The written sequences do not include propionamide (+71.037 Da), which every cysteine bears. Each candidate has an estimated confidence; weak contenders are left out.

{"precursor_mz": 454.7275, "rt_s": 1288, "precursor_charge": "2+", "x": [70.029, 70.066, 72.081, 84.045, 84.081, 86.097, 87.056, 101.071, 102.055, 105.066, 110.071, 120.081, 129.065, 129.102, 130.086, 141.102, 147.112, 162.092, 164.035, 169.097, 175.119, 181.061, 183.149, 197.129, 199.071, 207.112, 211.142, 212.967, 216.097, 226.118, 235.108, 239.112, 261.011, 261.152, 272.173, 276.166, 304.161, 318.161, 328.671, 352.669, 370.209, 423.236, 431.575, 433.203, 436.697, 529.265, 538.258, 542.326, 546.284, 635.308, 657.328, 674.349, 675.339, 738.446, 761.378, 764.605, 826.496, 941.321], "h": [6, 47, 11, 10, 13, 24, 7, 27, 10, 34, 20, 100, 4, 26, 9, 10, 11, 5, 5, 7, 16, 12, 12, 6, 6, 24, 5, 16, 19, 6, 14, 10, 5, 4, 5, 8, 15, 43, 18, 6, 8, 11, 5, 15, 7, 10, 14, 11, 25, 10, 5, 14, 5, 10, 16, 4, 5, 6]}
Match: FSQLEER - 0.99
Modified residues: none
Chemical formula: C39H61N11O14
Monoisotopic mass: 907.4399 Da
Cleavages seen: 6 of 6
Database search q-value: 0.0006
From protein: Collectin-12 (COLEC12, A6QP79)
Protein's organism: Bos taurus
Residues the ladder does not order: none
Assigned peaks:
175.119,y1 +R
304.161,y2 +E
433.203,y3 +E
546.284,y4 +L
674.349,y5 +Q
761.378,y6 +S
235.108,b2 +FS
529.265,y4-17
328.671,y5-18^2
207.112,a2
84.045,Imm-E-18
86.097,Imm-L/I
101.071,Imm-Q
102.055,Imm-E
120.081,Imm-F

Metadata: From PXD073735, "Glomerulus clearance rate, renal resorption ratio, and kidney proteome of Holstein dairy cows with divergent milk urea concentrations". The sample under study is from Bos taurus. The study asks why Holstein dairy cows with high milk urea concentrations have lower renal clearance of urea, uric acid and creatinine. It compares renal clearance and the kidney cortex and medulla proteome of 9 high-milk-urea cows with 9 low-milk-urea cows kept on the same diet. The sample: strain: German Holstein; material: kidney cortex and medulla; medium: total mixed ration, 15% crude protein. The sample was digested using trypsin. The mass spectrometer used for acquisition was Q Exactive HF.